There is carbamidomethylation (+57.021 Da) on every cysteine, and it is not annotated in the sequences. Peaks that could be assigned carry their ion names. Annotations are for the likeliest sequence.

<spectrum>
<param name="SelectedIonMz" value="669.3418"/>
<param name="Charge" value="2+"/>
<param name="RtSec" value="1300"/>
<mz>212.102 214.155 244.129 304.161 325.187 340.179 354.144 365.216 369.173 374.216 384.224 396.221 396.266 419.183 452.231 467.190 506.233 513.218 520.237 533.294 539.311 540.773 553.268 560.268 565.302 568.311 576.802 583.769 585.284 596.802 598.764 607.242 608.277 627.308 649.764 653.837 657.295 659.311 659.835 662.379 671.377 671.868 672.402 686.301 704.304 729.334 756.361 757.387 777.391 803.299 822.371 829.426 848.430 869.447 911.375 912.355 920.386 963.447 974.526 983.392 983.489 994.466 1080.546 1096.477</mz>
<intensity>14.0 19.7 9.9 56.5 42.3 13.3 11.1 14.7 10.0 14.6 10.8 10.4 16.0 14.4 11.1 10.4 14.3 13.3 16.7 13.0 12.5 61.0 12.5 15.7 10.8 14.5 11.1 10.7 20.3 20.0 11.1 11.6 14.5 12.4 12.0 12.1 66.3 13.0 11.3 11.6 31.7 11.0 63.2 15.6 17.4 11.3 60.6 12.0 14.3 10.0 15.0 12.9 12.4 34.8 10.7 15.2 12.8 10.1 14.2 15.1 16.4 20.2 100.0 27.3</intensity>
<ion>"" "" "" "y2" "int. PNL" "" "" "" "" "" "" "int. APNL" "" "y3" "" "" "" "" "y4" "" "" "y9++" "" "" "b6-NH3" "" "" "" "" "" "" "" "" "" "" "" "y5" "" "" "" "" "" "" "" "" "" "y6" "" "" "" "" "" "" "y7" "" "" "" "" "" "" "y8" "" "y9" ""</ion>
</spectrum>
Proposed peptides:
  SVAPNLVHTDER, 0.99
Modifications: none
Formula: C56H92N18O20
Precursor error: -3.3 ppm
Bonds covered: 8 of 11
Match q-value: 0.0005
Order not shown by the fragments: S1-A3, E11-R12

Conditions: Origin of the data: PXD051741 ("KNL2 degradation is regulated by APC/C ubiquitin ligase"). The origin of the sample is Arabidopsis thaliana. Recorded for this sample: extract: IgG bead affinity purification, in-gel tryptic digest. The sample was digested using trypsin. Tandem mass spectra were obtained on maXis.